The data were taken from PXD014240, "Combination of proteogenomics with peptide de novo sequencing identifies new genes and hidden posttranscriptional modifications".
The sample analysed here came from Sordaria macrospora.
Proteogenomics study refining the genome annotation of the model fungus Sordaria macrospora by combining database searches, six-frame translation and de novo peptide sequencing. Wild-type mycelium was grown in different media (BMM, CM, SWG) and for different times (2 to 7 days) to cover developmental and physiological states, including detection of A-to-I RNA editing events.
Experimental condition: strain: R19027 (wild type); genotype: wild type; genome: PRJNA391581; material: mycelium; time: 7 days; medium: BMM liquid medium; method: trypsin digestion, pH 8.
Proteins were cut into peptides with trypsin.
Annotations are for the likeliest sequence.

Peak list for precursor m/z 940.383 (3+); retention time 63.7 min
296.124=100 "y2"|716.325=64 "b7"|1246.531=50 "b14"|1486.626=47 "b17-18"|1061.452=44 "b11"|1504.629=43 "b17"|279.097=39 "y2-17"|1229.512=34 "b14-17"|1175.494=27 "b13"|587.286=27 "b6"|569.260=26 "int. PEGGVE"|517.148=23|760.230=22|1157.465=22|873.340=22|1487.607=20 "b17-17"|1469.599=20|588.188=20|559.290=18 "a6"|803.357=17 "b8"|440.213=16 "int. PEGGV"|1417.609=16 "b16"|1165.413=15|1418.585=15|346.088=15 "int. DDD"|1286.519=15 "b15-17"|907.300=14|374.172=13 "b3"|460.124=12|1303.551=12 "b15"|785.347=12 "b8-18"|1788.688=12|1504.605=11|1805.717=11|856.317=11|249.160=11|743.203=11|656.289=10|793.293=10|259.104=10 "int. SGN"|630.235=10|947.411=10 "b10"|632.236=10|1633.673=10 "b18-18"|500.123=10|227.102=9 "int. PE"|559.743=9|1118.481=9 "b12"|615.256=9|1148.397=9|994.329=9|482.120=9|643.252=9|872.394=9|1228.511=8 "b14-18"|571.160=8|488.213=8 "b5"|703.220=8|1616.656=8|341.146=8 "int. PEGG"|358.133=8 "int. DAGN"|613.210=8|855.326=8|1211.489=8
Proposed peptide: FPEGGVESSGNGGAGNSFGDAGNDDDLYN (confidence 0.98)
Monoisotopic mass: 2818.1227 Da; Cleavages seen: 14 of 28; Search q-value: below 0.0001; Species: Sordaria macrospora; Measured neutral mass: 2818.127 Da; Stretches of unproven order: F1-E3, S9-G10, F18-L27, Y28-N29